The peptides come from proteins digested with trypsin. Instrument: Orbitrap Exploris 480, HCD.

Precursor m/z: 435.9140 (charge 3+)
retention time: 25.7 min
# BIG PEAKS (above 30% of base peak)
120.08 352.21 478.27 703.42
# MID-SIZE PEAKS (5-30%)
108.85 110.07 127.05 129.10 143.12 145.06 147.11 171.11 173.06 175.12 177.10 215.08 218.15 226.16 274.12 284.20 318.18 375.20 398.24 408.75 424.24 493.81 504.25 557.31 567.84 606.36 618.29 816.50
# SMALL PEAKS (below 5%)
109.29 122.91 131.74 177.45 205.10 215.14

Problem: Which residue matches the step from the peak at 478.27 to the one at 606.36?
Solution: The residue matching the gap of 128.09 is lysine (K), residue mass 128.09.

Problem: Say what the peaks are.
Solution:
y1 +K: 147.11
y2 +A: 218.15
y4 +PY: 478.27
y5 +K: 606.36
y6 +P: 703.42
y6(2+): 352.21
y7 +L: 816.50
y7(2+): 408.75
y9(2+) +GL: 493.81
b2 +DG: 173.06
y1-18: 129.10
a2: 145.06
internal GL-28: 143.12
internal GL: 171.11
internal GF-28: 177.10
internal GF: 205.10
internal PK: 226.16
internal GLL: 284.20
internal FGL: 318.18
internal PKPYA: 557.31
immonium F: 120.08

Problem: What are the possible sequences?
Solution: DGFGLLPKPYAK
Probability correct: 0.99

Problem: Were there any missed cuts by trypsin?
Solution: No missed cleavages.

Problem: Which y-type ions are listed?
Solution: y1, y2, y4, y5, y6, y7 and y9.

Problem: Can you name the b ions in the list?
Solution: b2.

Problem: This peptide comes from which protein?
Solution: Molybdate/tungstate-binding protein WtpA (DEACI_1418, A0A8S0X4U6), residues 323 to 334.